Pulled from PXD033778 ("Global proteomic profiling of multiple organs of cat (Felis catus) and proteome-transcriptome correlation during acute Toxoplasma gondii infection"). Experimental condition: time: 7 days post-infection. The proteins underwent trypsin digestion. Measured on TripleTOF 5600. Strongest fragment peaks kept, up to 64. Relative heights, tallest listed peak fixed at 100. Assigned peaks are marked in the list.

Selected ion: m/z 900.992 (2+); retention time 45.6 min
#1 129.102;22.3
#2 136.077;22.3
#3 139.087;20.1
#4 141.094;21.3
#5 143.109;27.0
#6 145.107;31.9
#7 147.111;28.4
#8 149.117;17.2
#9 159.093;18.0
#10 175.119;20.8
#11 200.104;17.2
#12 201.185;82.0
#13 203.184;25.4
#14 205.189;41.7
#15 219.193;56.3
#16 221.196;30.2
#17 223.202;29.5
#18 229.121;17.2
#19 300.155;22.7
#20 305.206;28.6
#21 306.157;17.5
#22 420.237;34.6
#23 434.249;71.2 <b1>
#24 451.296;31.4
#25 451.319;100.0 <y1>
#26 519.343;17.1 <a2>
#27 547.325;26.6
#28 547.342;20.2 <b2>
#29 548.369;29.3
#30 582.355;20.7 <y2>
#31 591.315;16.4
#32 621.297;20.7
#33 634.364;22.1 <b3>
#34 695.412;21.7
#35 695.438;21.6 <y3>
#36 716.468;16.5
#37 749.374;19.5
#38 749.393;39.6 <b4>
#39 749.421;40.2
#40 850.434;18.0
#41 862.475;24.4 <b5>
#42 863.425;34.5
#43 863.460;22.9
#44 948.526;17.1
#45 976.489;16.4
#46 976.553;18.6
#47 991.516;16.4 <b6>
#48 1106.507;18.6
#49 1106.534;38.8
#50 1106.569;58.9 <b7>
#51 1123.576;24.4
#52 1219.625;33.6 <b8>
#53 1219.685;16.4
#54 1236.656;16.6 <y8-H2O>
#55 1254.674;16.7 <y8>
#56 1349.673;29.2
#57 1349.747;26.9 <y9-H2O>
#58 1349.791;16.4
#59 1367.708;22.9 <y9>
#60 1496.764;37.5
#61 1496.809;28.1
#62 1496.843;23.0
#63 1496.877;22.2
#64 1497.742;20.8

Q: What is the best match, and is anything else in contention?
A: [+304.2054]-ELSDLEDLMK[+304.2054] (confidence 0.99)

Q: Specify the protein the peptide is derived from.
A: VOC domain-containing protein (CALB2, A0ABI8ANG1), residues 217 to 226.

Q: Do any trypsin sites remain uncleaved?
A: None were missed.

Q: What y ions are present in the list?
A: y1, y2, y3, y8 and y9.